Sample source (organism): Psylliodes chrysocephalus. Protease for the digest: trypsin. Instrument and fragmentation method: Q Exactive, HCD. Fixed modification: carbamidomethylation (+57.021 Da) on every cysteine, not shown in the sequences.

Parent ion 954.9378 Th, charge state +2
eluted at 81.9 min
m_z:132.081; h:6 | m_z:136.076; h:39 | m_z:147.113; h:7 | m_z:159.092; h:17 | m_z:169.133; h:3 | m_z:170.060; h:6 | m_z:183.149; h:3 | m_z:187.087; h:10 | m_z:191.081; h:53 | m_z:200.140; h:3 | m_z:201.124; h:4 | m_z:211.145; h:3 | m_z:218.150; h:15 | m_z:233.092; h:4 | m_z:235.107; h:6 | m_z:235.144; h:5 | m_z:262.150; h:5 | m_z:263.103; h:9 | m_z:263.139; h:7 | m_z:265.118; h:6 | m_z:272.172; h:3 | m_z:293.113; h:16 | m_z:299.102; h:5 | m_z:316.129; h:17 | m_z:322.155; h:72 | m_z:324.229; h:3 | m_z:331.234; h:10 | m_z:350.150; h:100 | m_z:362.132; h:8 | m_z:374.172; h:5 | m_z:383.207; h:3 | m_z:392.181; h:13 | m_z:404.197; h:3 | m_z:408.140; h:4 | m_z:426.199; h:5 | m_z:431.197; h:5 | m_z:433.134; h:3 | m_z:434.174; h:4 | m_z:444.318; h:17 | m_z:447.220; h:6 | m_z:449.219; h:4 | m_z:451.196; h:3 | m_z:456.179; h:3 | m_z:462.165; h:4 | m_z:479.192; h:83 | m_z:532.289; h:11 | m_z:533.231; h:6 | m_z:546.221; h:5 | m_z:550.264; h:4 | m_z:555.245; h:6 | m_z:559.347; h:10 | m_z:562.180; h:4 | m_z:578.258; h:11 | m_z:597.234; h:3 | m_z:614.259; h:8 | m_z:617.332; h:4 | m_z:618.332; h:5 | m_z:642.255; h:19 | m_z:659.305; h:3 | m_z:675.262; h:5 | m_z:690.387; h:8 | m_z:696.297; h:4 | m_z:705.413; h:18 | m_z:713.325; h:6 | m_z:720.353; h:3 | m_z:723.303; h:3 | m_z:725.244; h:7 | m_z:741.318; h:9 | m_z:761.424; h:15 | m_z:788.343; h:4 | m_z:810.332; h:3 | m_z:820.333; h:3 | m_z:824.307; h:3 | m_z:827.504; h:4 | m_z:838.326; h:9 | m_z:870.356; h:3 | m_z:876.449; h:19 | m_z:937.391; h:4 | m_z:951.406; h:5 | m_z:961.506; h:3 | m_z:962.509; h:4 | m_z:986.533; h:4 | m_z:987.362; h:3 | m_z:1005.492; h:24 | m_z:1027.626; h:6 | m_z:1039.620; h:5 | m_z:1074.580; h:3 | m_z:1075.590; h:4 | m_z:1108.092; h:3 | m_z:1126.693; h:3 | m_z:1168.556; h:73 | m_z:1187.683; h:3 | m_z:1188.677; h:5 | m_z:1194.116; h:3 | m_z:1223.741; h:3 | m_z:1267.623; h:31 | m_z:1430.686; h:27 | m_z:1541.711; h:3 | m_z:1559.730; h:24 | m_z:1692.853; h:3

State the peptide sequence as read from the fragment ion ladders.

With a charge of 2+, the precursor at m/z 954.9378 amounts to 1907.861 Da as a neutral molecule.

y series | from C-terminus | start H2O + H+ (19.018):
y1 147.113: +128.095 = K
y2 218.150: +71.037 = A
y3 331.234: +113.084 = L/I
y4 444.318: +113.084 = L/I
y5 559.347: +115.029 = D
y6 690.387: +131.040 = M
y7 761.424: +71.037 = A
y8 876.449: +115.025 = D
y9 1005.492: +129.043 = E
y10 1168.556: +163.064 = Y
y11 1267.623: +99.067 = V
y12 1430.686: +163.063 = Y
y13 1559.730: +129.044 = E
Step from the last y ion to MH+: 349.14 = a gap consistent with W + Y

b series, read from the N-terminus, starting from a proton (1.007):
b2 350.150: +349.143 = a gap consistent with W + Y
b3 479.192: +129.042 = E
b4 642.255: +163.063 = Y
b5 741.318: +99.063 = V

Result: [349.143 Da]EYVYEDAMDLLAK, incomplete where a mass is shown. L = Leu or Ile.

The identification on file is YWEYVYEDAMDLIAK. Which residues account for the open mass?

YW weighs 349.143, for the gap of 349.143.
Calculated mass 1907.865 Da; observed 1907.861 Da.

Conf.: 0.99
Interpreted peaks: y_1 (147.11); y_2 (218.15); y_3 (331.23); y_4 (444.32); y_5 (559.35); y_6 (690.39); y_7 (761.42); y_8 (876.45); y_9 (1005.49); y_10 (1168.56); y_11 (1267.62); y_12 (1430.69); y_13 (1559.73); b_2 (350.15); b_3 (479.19); b_4 (642.26); b_5 (741.32); y_2-H2O (200.14); y_2-NH3 (201.12); y_13-H2O (1541.71); a_2 (322.16); a_3 (451.20); a_4 (614.26); a_5 (713.33); YV-CO internal (235.14); YV internal (263.14); EY-CO internal (265.12); EY internal (293.11); WE internal (316.13); EYV-H2O internal (374.17); EYV internal (392.18); YED internal (408.14); YVY internal (426.20); AMDL internal (431.20); EYVY internal (555.25); WEYV internal (578.26); Imm-Y (136.08); Imm-W (159.09)